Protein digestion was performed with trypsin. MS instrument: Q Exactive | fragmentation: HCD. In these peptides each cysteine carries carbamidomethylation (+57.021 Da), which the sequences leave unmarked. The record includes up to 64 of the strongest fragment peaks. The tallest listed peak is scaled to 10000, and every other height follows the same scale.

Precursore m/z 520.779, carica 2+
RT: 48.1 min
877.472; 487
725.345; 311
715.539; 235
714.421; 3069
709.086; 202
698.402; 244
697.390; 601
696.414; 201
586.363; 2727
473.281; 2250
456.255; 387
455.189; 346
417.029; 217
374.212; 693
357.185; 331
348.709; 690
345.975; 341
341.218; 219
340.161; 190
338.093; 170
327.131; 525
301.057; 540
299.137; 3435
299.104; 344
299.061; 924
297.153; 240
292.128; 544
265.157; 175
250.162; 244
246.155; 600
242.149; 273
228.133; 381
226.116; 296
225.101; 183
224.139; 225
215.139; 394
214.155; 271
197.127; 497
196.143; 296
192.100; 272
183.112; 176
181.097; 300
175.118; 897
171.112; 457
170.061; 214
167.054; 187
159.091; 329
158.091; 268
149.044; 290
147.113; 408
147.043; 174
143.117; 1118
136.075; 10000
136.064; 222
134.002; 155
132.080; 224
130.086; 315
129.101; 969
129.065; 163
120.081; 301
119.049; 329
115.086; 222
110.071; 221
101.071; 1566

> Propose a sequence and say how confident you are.
YYQIVQAR, probability 0.99

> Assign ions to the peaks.
imm Q at 101.071, imm Y at 136.075, y1-17 at 158.091, y1 at 175.118, int(QI-28) at 214.155, int(VQ) at 228.133, int(QI) at 242.149, y2 at 246.155, int(YQ) at 292.128, a2 at 299.137, b2 at 327.131, int(QIV) at 341.218, y3-17 at 357.185, y3 at 374.212, b3 at 455.189, y4-17 at 456.255, y4 at 473.281, y5 at 586.363, y6-17 at 697.390, y6 at 714.421

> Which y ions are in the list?
y1, y2, y3, y4, y5 and y6.

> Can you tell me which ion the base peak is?
That's imm Y at m/z 136.075, in other words the immonium ion of tyrosine.

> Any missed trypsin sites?
None present.

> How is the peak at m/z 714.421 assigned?
m/z: 714.421 | Ion: y6 | Description: the last 6 residues (QIVQAR), charge 1+